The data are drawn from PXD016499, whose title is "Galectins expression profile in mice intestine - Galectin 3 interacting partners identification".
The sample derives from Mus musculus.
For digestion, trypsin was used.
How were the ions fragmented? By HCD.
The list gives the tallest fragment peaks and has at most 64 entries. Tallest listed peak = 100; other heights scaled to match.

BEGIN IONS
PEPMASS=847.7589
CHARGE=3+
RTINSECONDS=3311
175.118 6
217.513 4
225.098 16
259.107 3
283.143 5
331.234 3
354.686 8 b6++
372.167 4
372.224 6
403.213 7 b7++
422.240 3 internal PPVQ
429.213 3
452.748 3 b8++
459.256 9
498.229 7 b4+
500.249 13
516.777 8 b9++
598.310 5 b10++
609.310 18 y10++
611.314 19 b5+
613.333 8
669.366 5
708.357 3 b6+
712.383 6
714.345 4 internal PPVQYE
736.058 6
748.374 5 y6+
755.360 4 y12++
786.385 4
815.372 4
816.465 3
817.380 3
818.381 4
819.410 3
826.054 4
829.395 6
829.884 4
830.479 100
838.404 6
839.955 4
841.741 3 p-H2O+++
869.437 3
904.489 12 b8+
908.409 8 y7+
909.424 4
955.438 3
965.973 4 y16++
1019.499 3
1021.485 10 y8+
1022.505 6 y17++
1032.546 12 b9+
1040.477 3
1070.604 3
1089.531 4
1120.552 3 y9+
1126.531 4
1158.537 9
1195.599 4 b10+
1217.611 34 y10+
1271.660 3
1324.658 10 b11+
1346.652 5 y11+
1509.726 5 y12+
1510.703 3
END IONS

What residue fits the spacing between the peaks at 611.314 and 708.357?
Peak-to-peak difference 97.043; matches proline (P), residue mass 97.053.

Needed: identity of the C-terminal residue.
Lysine, written K.

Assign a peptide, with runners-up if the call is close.
ERPDLPPVQYEPVLC(cam)SRPTC(cam)K
How sure: firm

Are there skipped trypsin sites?
No site was missed.

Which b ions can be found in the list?
b4, b5, b6, b7, b8, b9, b10 and b11.